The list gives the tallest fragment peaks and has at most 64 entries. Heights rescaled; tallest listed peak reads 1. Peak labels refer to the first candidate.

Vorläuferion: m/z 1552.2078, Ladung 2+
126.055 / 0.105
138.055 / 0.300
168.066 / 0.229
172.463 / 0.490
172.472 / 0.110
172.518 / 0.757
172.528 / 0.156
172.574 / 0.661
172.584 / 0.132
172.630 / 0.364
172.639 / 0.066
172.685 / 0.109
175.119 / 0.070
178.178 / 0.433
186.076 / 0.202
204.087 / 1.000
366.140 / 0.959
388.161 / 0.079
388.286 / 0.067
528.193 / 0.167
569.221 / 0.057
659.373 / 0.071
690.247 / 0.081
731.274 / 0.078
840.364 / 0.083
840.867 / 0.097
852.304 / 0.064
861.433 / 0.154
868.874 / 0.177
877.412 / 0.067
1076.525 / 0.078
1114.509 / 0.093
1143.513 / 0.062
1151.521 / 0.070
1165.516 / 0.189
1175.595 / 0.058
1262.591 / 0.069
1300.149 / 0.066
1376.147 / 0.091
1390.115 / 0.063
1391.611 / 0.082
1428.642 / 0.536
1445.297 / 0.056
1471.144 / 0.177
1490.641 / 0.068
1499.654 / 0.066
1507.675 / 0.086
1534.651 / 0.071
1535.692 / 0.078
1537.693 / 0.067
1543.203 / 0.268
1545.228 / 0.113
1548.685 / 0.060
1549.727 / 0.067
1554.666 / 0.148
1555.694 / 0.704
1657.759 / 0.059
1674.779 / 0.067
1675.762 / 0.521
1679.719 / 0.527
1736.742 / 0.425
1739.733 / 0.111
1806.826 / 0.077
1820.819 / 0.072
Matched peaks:
| m/z | ion |
|---|---|
| 175.119 | y1 +R |
| 659.373 | y5 |
| 861.433 | y7 +SD |
| 1675.762 | y15 |
| 877.412 | b7 |
| 1143.513 | b9 +EH |
| 1428.642 | b12 +GID |
| 1165.516 | b21++ |
| 1657.759 | y15-H2O |
| 1391.611 | b25-H2O++ |
| 1543.203 | precursor-H2O++ |
Rank 1: FWEVISDEHGIDPTGSYHGDSDLQ(deam)LER
Confidence: 0.80
Other contenders: anything else, probability 0.20
Measured neutral mass: 3102.401 Da

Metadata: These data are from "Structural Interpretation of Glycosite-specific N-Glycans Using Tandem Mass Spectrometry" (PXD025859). The study develops StrucGP, an algorithm for interpreting site-specific N-glycan structures on intact glycopeptides from tandem mass spectra. Intact glycopeptides from mouse brain, Drosophila cells and a mixture of four standard glycoproteins were analysed, using different combinations of desalting and enrichment columns and exoglycosidase digestions (sialidase, fucosidase, hexosaminidase, galactosidase) to validate the structure assignments. Conditions of this sample: organism: Mus musculus; material: brain; treatment: sialidase. Proteolysis was carried out with trypsin. The fragmentation method was HCD, and the measurements were made on Orbitrap Fusion Lumos.